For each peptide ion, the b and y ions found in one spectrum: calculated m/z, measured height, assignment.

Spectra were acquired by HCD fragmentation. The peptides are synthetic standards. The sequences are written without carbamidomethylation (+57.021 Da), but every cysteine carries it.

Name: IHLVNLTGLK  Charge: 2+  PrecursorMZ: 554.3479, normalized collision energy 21
857.55 / 100 "y8", 251.15 / 84 "b2", 497.81 / 77 "y9^2",
744.46 / 29 "y7", 364.23 / 28 "b3", 645.39 / 10 "y6",
463.30 / 6 "b4", 961.58 / 4 "b9", 147.11 / 3 "y1",
317.22 / 2 "y3", 418.27 / 2 "y4", 577.35 / 2 "b5",
791.48 / 1 "b7", 531.35 / 1 "y5", 848.50 / 1 "b8",
690.43 / 1 "b6", 994.60 / 1 "y9", 260.20 / 1 "y2"

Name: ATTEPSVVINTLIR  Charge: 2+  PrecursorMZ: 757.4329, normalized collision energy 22
1111.68 / 100 "y10", 556.35 / 60 "y10^2", 403.18 / 29 "b4",
828.53 / 23 "y7", 729.46 / 14 "y6", 671.39 / 10 "y12^2",
686.34 / 8 "b7", 616.38 / 8 "y5", 620.87 / 7 "y11^2",
1014.63 / 5 "y9", 927.60 / 4 "y8", 785.40 / 4 "b8",
1240.73 / 4 "y11", 173.09 / 4 "b2", 175.12 / 3 "y1",
274.14 / 3 "b3", 1341.77 / 3 "y12", 288.20 / 3 "y2",
721.91 / 2 "y13^2", 502.33 / 2 "y4", 898.49 / 2 "b9",
587.27 / 2 "b6", 401.29 / 1 "y3", 500.24 / 1 "b5",
1339.75 / 1 "b13", 1226.66 / 1 "b12", 1012.53 / 1 "b10",
1113.58 / 1 "b11"

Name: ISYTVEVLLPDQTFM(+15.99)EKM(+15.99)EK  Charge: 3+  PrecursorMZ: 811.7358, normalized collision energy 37
201.12 / 100 "b2", 708.31 / 56 "y11^2", 1415.62 / 37 "y11",
423.19 / 19 "y3", 680.33 / 17 "y5", 551.29 / 17 "y4",
465.23 / 13 "b4", 974.43 / 11 "y7", 827.36 / 10 "y6",
147.11 / 10 "y1", 764.85 / 9 "y12^2", 364.19 / 8 "b3",
276.16 / 7 "y2", 659.79 / 7 "y10^2", 1203.54 / 6 "y9",
602.27 / 6 "y9^2", 1318.57 / 5 "y10", 1528.70 / 5 "y12",
564.30 / 5 "b5", 693.35 / 4 "b6", 821.40 / 3 "y13^2",
212.10 / 3 "y3^2", 792.41 / 3 "b7"

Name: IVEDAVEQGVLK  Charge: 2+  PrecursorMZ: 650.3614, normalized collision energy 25
213.16 / 100 "b2", 1087.56 / 78 "y10", 673.39 / 32 "y6",
958.52 / 26 "y9", 772.46 / 22 "y7", 260.20 / 15 "y2",
843.49 / 14 "y8", 342.20 / 14 "b3", 416.29 / 12 "y4",
528.27 / 12 "b5", 544.35 / 12 "y5", 147.11 / 9 "y1",
457.23 / 9 "b4", 1186.63 / 8 "y11", 544.29 / 7 "y10^2",
593.82 / 6 "y11^2", 627.33 / 5 "b6", 359.27 / 3 "y3",
941.46 / 2 "b9", 1040.53 / 2 "b10", 756.38 / 1 "b7",
386.73 / 1 "y7^2", 422.25 / 1 "y8^2", 884.44 / 1 "b8",
1153.61 / 1 "b11", 479.76 / 1 "y9^2"

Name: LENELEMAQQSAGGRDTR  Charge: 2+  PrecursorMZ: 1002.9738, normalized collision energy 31
276.17 / 100 "y2", 881.91 / 20 "y16^2", 1729.78 / 15 "b16",
639.30 / 11 "y12^2", 930.42 / 10 "b8", 175.12 / 7 "y1",
760.37 / 4 "y14^2", 243.13 / 4 "b2", 486.22 / 3 "b4",
391.19 / 3 "y3", 732.37 / 3 "y7", 357.18 / 2 "b3",
599.30 / 2 "b5"